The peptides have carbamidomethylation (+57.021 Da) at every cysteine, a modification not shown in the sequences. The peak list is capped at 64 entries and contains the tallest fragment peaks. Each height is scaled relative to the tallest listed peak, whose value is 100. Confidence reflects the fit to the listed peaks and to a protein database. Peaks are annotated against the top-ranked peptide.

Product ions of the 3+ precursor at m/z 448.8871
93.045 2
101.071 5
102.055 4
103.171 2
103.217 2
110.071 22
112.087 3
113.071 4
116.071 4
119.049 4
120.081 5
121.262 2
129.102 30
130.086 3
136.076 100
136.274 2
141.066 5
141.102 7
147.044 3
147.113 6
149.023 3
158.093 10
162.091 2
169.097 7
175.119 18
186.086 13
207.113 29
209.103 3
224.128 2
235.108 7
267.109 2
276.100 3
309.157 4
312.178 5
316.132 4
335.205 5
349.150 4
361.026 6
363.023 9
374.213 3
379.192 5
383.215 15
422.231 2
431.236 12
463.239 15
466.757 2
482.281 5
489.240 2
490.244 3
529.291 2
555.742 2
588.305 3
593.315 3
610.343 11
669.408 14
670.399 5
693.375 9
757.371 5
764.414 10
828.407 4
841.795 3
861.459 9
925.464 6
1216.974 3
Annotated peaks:
m/z 175.12: y_1
m/z 312.18: y_2
m/z 383.22: y_3
m/z 482.28: y_4
m/z 610.34: y_5
m/z 757.37: y_6
m/z 379.19: y_6++
m/z 828.41: y_7
m/z 925.46: y_8
m/z 463.24: y_8++
m/z 235.11: b_2
m/z 349.15: b_3
m/z 158.09: y_1-NH3
m/z 593.32: y_5-NH3
m/z 693.38: y_6-CH4SO
m/z 764.41: y_7-CH4SO
m/z 431.24: y_8-CH4SO++
m/z 490.24: y_9-NH3++
m/z 207.11: a_2
m/z 141.10: int. AP-CO
m/z 169.10: int. AP
m/z 186.09: int. AN
m/z 209.10: int. AH
m/z 276.10: int. M[Oxidation]Q
m/z 316.13: int. PAM[Oxidation]
m/z 101.07: imm(Q)
m/z 110.07: imm(H)
m/z 112.09: imm(R-NH3)
m/z 136.08: imm(Y)
Proposed peptides: {"YANAPAM[Oxidation]QVAHR": 0.99}
Chemical formula: C57H89N19O17S
Bonds covered: 10 of 11
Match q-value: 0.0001
Observed mass: 1343.639 Da
Residues the ladder does not order: Y1-A2

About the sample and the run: Protein cleavage by trypsin. Fragment spectra were generated by HCD and measured on Q Exactive.